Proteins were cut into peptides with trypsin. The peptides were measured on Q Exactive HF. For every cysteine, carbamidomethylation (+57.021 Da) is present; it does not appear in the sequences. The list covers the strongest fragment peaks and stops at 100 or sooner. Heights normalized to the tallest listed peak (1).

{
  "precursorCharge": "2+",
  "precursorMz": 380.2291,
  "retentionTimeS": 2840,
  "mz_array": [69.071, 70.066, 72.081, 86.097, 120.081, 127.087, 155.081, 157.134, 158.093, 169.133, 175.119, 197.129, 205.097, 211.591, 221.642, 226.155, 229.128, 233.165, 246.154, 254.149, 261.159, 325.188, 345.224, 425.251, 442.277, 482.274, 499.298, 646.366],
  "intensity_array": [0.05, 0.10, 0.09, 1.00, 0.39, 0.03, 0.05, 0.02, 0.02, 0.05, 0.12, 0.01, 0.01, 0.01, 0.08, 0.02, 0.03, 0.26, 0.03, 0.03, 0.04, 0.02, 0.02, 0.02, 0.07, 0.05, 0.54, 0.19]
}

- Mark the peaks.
  175.119 y1, 246.154 y2, 345.224 y3, 442.277 y4, 221.642 y4 2+, 499.298 y5, 646.366 y6, 261.159 b2, 158.093 y1-NH3, 229.128 y2-NH3, 425.251 y4-NH3, 482.274 y5-NH3, 233.165 a2, 127.087 int. GP-CO, 155.081 int. GP, 169.133 int. PV-CO, 197.129 int. PV, 205.097 int. FG, 254.149 int. GPV, 325.188 int. GPVA, 70.066 imm P, 72.081 imm V, 86.097 imm L/I, 120.081 imm F

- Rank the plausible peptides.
  IFGPVAR
Assignment confidence: confident, 99%

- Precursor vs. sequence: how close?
  Theoretical m/z = 380.2292, thus error = -0.3 ppm.

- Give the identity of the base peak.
  At m/z 86.097 the ion is imm L/I, which denotes the immonium ion of leucine or isoleucine.

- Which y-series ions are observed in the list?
  y1, y2, y3, y4, y5 and y6.

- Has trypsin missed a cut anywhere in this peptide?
  Zero.